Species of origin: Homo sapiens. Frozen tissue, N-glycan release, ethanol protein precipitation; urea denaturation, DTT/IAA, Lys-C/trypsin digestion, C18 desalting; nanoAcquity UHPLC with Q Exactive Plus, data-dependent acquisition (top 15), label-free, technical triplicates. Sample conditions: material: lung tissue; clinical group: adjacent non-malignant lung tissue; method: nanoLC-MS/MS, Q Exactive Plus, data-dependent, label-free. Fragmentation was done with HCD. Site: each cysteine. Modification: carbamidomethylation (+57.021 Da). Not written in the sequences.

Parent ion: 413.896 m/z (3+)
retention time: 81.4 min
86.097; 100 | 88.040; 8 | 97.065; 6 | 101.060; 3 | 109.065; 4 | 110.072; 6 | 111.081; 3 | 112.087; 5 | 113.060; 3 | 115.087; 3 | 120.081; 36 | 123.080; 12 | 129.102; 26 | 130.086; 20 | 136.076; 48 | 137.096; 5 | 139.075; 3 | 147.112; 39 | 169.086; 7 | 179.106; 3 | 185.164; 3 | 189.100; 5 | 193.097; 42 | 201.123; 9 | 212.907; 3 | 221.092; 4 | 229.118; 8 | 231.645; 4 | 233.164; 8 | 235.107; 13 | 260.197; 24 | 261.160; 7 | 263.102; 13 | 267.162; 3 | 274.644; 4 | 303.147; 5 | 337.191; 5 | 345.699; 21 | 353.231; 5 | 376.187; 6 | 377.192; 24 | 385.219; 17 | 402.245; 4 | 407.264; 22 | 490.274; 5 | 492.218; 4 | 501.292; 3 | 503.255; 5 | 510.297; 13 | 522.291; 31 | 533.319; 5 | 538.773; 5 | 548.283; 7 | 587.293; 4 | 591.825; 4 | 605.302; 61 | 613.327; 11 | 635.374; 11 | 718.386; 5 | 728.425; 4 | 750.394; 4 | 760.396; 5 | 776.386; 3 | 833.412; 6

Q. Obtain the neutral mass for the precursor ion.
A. Applying (m/z − 1.00728) × 3 yields 1238.666 Da.

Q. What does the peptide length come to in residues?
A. Peptide length = 10 residues.

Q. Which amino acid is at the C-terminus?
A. Lysine (K)

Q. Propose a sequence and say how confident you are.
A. GYRLDLDFLK
Est. probability: 0.99
Competing matches: n/a

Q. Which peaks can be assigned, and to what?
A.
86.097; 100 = immonium L/I | 88.040; 8 = immonium D | 97.065; 6 = none | 101.060; 3 = none | 109.065; 4 = none | 110.072; 6 = none | 111.081; 3 = none | 112.087; 5 = immonium R-NH3 | 113.060; 3 = none | 115.087; 3 = none | 120.081; 36 = immonium F | 123.080; 12 = none | 129.102; 26 = y1-H2O | 130.086; 20 = y1-NH3 | 136.076; 48 = immonium Y | 137.096; 5 = none | 139.075; 3 = none | 147.112; 39 = y1 | 169.086; 7 = none | 179.106; 3 = none | 185.164; 3 = none | 189.100; 5 = b3++ | 193.097; 42 = a2 | 201.123; 9 = LD-CO internal | 212.907; 3 = none | 221.092; 4 = b2 | 229.118; 8 = LD internal | 231.645; 4 = none | 233.164; 8 = FL-CO internal | 235.107; 13 = DF-CO internal | 260.197; 24 = y2 | 261.160; 7 = FL internal | 263.102; 13 = DF internal | 267.162; 3 = none | 274.644; 4 = none | 303.147; 5 = none | 337.191; 5 = none | 345.699; 21 = none | 353.231; 5 = none | 376.187; 6 = LDF internal | 377.192; 24 = b3 | 385.219; 17 = RLD internal | 402.245; 4 = none | 407.264; 22 = y3 | 490.274; 5 = b4 | 492.218; 4 = none | 501.292; 3 = y8-H2O++ | 503.255; 5 = none | 510.297; 13 = y8++ | 522.291; 31 = y4 | 533.319; 5 = none | 538.773; 5 = b9-NH3++ | 548.283; 7 = YRLD internal | 587.293; 4 = b5-H2O | 591.825; 4 = y9++ | 605.302; 61 = b5 | 613.327; 11 = none | 635.374; 11 = y5 | 718.386; 5 = b6 | 728.425; 4 = none | 750.394; 4 = y6 | 760.396; 5 = none | 776.386; 3 = none | 833.412; 6 = b7

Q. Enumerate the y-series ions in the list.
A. y1, y2, y3, y4, y5, y6, y8 and y9.